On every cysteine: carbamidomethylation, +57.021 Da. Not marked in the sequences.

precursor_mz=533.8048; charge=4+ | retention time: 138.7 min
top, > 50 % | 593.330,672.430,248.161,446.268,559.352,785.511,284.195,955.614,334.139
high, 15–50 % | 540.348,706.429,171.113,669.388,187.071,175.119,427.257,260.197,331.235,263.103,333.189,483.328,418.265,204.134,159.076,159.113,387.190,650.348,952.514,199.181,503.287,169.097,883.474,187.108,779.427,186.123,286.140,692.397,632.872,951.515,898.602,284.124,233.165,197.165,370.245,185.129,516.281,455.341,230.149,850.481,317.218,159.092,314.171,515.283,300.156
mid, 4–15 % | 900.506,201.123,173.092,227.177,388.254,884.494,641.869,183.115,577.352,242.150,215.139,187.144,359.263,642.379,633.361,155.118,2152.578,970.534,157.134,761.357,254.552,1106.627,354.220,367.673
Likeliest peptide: unidentified

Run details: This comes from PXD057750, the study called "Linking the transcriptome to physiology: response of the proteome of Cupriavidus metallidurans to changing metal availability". The sample under study is from Cupriavidus metallidurans CH34. Experimental condition: medium: Tris-buffered mineral salt medium with sodium gluconate. Proteins were subjected to digestion with trypsin. Note that the data were acquired on Orbitrap Exploris 480 with HCD fragmentation.